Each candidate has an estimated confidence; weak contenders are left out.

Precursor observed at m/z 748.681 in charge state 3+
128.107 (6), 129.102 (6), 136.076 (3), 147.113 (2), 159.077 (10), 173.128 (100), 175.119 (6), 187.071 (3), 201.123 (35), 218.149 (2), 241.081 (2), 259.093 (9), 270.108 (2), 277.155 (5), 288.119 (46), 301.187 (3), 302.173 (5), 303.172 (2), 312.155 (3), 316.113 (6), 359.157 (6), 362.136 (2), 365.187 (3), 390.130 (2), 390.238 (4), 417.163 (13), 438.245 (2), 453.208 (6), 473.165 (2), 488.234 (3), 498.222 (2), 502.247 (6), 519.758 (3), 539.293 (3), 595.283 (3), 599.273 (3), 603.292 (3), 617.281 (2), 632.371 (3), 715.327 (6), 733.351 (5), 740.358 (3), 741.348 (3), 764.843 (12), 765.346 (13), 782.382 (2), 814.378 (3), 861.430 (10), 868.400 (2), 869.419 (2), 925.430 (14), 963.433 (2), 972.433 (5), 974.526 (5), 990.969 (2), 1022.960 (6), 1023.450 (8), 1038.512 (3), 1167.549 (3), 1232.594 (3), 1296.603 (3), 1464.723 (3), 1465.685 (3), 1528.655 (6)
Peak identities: 147.113 y1, 218.149 y2, 365.187 y3, 502.247 y4, 603.292 y5, 740.358 y6, 868.400 y8, 925.430 y9, 1038.512 y10, 519.758 y10^2, 1167.549 y11, 1296.603 y12, 1528.655 y14, 764.843 y14^2, 814.378 y15^2, 201.123 b2, 302.173 b3, 488.234 b5, 617.281 b6, 129.102 y1-18, 301.187 y3-64, 438.245 y4-64, 539.293 y5-64, 861.430 y9-64, 974.526 y10-64, 1232.594 y12-64, 782.382 y15-64^2, 963.433 y18-17^2, 599.273 b6-18, 173.128 a2, 159.077 int. TG, 187.071 int. GE, 241.081 int. EE-18, 259.093 int. EE, 270.108 int. TGE-18, 288.119 int. TGE, 316.113 int. GEE, 362.136 int. TME, 390.130 int. MEE, 417.163 int. TGEE, 303.172 b3+i, 765.346 y14^2+i
Peptide: TVTGEEVTMEELGGAHTHM[+15.9949]AK, 99%
PTMs: oxidation on M19; Monoisotopic mass: 2243.0198 Da; Bond coverage: 16 of 20; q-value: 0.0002; Organism: Mycobacterium tuberculosis; Residues the ladder does not order: T1-V2, G4-E5, T8-M9, G14-A15

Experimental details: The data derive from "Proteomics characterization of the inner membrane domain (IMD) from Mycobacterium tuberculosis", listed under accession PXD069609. Organism(s): Mycobacterium tuberculosis TBR27. Membrane domains of Mycobacterium tuberculosis were separated by sucrose density gradient into the inner membrane domain (IMD) and the conventional plasma membrane-cell wall fraction (PM-CW). Proteomes were compared in biological triplicates. A separate IP experiment used PyrD-HA to purify IMD vesicles, with wild-type as negative control. Sample details: material: inner membrane domain fraction; medium: Middlebrook 7H9 with OADC. The protease used was trypsin. Spectrometer: Q Exactive.